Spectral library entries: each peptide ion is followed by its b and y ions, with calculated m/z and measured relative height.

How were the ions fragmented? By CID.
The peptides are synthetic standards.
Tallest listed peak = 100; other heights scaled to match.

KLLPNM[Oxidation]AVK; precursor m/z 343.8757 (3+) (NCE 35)
147.113 : 19.74 y1
159.113 : 20.86 y3++
178.139 : 0.11 b3++
226.665 : 0.42 b4++
232.631 : 2.31 y4++
242.186 : 3.29 b2
246.181 : 6.81 y2
283.687 : 4.51 b5++
289.652 : 0.61 y5++
317.218 : 40.26 y3
338.178 : 100.00 y6++
355.270 : 19.07 b3
357.204 : 28.83 b6++
392.723 : 9.22 b7++
394.720 : 8.95 y7++
442.257 : 15.34 b8++
451.262 : 18.69 y8++
452.323 : 3.59 b4
464.254 : 8.34 y4
566.366 : 2.74 b5
578.297 : 1.16 y5
675.349 : 0.37 y6
713.401 : 0.43 b6
784.439 : 0.36 b7

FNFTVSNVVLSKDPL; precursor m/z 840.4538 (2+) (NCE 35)
262.119 : 2.15 b2
344.182 : 12.24 y3
386.234 : 0.03 y7++
409.187 : 1.74 b3
472.277 : 11.98 y4
510.235 : 1.25 b4
536.306 : 0.10 y10++
559.309 : 28.52 y5
585.840 : 0.35 y11++
609.303 : 3.58 b5
636.364 : 0.52 y12++
668.867 : 0.56 b12++
672.393 : 21.45 y6
696.335 : 1.03 b6
709.898 : 4.52 y13++
726.380 : 17.97 b13++
771.461 : 15.93 y7
774.906 : 10.98 b14++
810.378 : 1.55 b7
870.529 : 2.80 y8
909.446 : 6.43 b8
984.572 : 5.30 y9
1008.515 : 9.41 b9
1071.604 : 24.63 y10
1121.599 : 14.98 b10
1170.673 : 6.41 y11
1208.631 : 8.52 b11
1271.721 : 5.74 y12
1336.726 : 16.49 b12
1418.789 : 2.46 y13
1451.753 : 100.00 b13
1532.832 : 0.10 y14
1548.806 : 0.04 b14

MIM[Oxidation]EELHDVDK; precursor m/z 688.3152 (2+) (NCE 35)
245.132 : 12.78 b2
262.140 : 18.32 y2
361.208 : 21.06 y3
392.167 : 11.97 b3
428.214 : 1.69 y7++
450.701 : 0.60 b7++
476.235 : 42.99 y4
508.215 : 1.54 b8++
521.210 : 7.69 b4
557.749 : 7.52 b9++
566.253 : 100.00 y9++
613.294 : 56.54 y5
615.263 : 4.64 b10++
622.795 : 23.88 y10++
650.252 : 18.62 b5
726.378 : 31.54 y6
763.336 : 13.22 b6
855.421 : 26.73 y7
900.395 : 29.66 b7
984.463 : 44.80 y8
1015.422 : 27.10 b8
1114.491 : 31.40 b9
1131.499 : 49.49 y9
1229.518 : 28.47 b10
1244.583 : 2.61 y10

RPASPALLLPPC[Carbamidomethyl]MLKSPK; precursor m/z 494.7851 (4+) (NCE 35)
147.113 : 0.15 y1
153.769 : 0.06 y4+++
163.103 : 0.07 b3++
166.102 : 0.18 y3++
191.464 : 0.09 y5+++
230.150 : 0.14 y4++
235.144 : 0.50 y6+++
244.166 : 0.36 y2
254.161 : 0.57 b2
255.145 : 1.07 b5++
290.664 : 1.32 b6++
325.198 : 0.45 b3
331.198 : 0.39 y3
347.206 : 11.24 b7++
352.212 : 0.35 y6++
353.189 : 2.66 y9+++
390.884 : 3.88 y10+++
403.748 : 24.43 b8++
412.230 : 1.61 b4
428.579 : 6.57 y11+++
432.228 : 0.96 y7++
459.293 : 1.86 y4
460.290 : 62.65 b9++
466.273 : 10.05 y12+++
480.754 : 3.27 y8++
489.952 : 0.18 y13+++
508.816 : 0.40 b10++
509.283 : 0.40 b5
522.303 : 2.39 y14+++
529.280 : 100.00 y9++
549.314 : 0.51 b15+++
551.314 : 0.75 y15+++
557.343 : 0.57 b11++
572.377 : 0.47 y5
580.320 : 7.49 b6
585.822 : 36.33 y10++
607.344 : 0.38 y17+++
610.676 : 1.36 b17+++
642.364 : 20.67 y11++
693.404 : 6.85 b7
698.906 : 7.06 y12++
702.878 : 0.69 b13++
703.417 : 0.69 y6
734.425 : 0.86 y13++
759.420 : 0.09 b14++
782.951 : 0.23 y14++
806.488 : 5.74 b8
823.468 : 0.17 b15++
826.467 : 0.03 y15++
861.986 : 0.11 y16++
863.448 : 0.04 y7
910.512 : 0.07 y17++
919.572 : 0.53 b9
960.501 : 0.06 y8
1057.553 : 0.02 y9

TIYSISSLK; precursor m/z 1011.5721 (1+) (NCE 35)
347.229 : 17.85 y3
378.202 : 10.14 b3
434.261 : 80.03 y4
465.234 : 14.94 b4
547.345 : 34.67 y5
578.318 : 13.35 b5
634.377 : 56.45 y6
665.350 : 15.52 b6
752.383 : 6.41 b7
797.440 : 100.00 y7
865.467 : 8.00 b8
910.524 : 6.56 y8

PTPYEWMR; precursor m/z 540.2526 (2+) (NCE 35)
175.119 : 0.72 y1
199.108 : 19.75 b2
296.160 : 0.05 b3
306.159 : 0.36 y2
311.144 : 0.06 y4++
392.676 : 0.28 y5++
441.202 : 68.21 y6++
459.224 : 0.74 b4
491.726 : 4.90 y7++
492.239 : 7.24 y3
588.266 : 1.93 b5
621.281 : 2.92 y4
774.346 : 0.29 b6
784.345 : 2.18 y5
881.397 : 100.00 y6
905.386 : 0.65 b7
982.445 : 1.27 y7

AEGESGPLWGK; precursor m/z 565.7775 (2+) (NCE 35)
201.087 : 24.69 b2
204.134 : 30.47 y2
258.108 : 5.39 b3
372.706 : 1.07 y7++
387.151 : 22.33 b4
390.214 : 34.11 y3
437.227 : 0.15 y8++
465.738 : 13.02 y9++
474.183 : 10.38 b5
503.298 : 2.93 y4
530.259 : 9.46 y10++
531.205 : 7.15 b6
600.350 : 17.37 y5
628.257 : 0.60 b7
657.372 : 35.57 y6
741.341 : 21.13 b8
744.404 : 79.83 y7
873.446 : 7.21 y8
927.421 : 62.74 b9
930.468 : 100.00 y9
984.442 : 3.38 b10
1059.510 : 0.12 y10

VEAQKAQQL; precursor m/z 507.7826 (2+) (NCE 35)
229.118 : 58.30 b2
260.160 : 16.14 y2
278.658 : 0.03 b5++
294.179 : 0.12 y5++
300.155 : 11.87 b3
314.177 : 0.10 b6++
358.208 : 0.46 y6++
378.206 : 4.31 b7++
388.219 : 5.12 y3
393.727 : 13.53 y7++
428.214 : 22.46 b4
442.235 : 61.57 b8++
458.248 : 4.23 y8++
459.256 : 9.84 y4
556.309 : 14.60 b5
587.351 : 22.72 y5
627.346 : 11.95 b6
715.410 : 17.03 y6
755.405 : 46.26 b7
786.447 : 100.00 y7
883.463 : 4.16 b8
915.489 : 3.42 y8

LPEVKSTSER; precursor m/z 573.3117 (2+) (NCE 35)
175.119 : 2.94 y1
211.144 : 4.77 b2
284.179 : 0.03 b5++
290.140 : 0.04 y5++
304.162 : 0.72 y2
340.187 : 11.25 b3
354.188 : 1.63 y6++
378.219 : 0.08 b7++
391.194 : 2.71 y3
403.722 : 5.14 y7++
439.255 : 11.89 b4
468.243 : 7.79 y8++
492.241 : 6.18 y4
516.770 : 100.00 y9++
567.350 : 2.85 b5
579.273 : 22.01 y5
654.382 : 1.32 b6
707.368 : 30.52 y6
755.430 : 0.74 b7
806.437 : 30.62 y7
842.462 : 0.29 b8
935.479 : 14.58 y8
971.504 : 4.43 b9
1032.532 : 2.45 y9

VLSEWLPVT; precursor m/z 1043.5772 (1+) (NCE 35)
300.192 : 1.08 b3
316.187 : 3.34 y3
429.234 : 9.87 b4
429.271 : 9.87 y4
615.314 : 28.39 b5
615.350 : 28.39 y5
728.398 : 100.00 b6
744.393 : 0.55 y6
825.451 : 3.30 b7
831.425 : 1.65 y7
924.519 : 26.56 b8
944.509 : 0.03 y8

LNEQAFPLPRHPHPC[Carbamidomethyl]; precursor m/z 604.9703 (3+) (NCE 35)
179.048 : 1.49 y1
207.084 : 0.04 y3++
228.134 : 10.68 b2
255.610 : 0.57 y4++
276.101 : 15.93 y2
324.140 : 0.62 y5++
357.177 : 8.65 b3
402.190 : 0.94 y6++
413.160 : 2.24 y3
450.716 : 9.25 y7++
485.235 : 4.99 b4
507.259 : 2.63 y8++
510.213 : 4.98 y4
555.785 : 31.76 y9++
556.273 : 31.74 b5
583.819 : 7.77 b10++
629.319 : 46.97 y10++
647.272 : 1.38 y5
652.349 : 2.24 b11++
664.838 : 61.18 y11++
703.341 : 3.90 b6
728.867 : 40.21 y12++
793.388 : 100.00 y13++
800.394 : 1.87 b7
803.373 : 1.16 y6
850.410 : 19.51 y14++
900.426 : 1.95 y7
913.478 : 0.66 b8
1010.531 : 0.43 b9
1013.510 : 0.53 y8
1110.562 : 0.70 y9
1166.632 : 0.21 b10
1257.631 : 0.06 y10
1303.691 : 0.19 b11

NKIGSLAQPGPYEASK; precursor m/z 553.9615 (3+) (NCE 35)
207.129 : 0.21 b4++
234.145 : 0.59 y2
243.145 : 5.81 b2
299.148 : 0.27 y5++
305.182 : 0.71 y3
307.187 : 0.68 b6++
342.706 : 6.98 b7++
347.674 : 1.67 y6++
356.229 : 5.88 b3
376.185 : 1.55 y7++
406.735 : 56.59 b8++
413.251 : 1.69 b4
424.711 : 100.00 y8++
434.225 : 0.56 y4
455.261 : 1.90 b9++
483.772 : 3.90 b10++
488.740 : 12.13 y9++
500.283 : 3.21 b5
524.259 : 3.66 y10++
532.298 : 4.23 b11++
580.801 : 1.25 y11++
597.288 : 1.12 y5
613.367 : 9.77 b6
624.317 : 2.07 y12++
652.828 : 8.50 y13++
678.351 : 1.34 b13++
684.404 : 14.71 b7
694.341 : 6.38 y6
709.370 : 12.92 y14++
713.870 : 1.01 b14++
751.362 : 4.97 y7
773.417 : 1.65 y15++
812.462 : 35.52 b8
848.415 : 85.64 y8
909.515 : 0.11 b9
966.537 : 0.38 b10
976.473 : 1.67 y9
1047.510 : 0.15 y10
1063.589 : 0.07 b11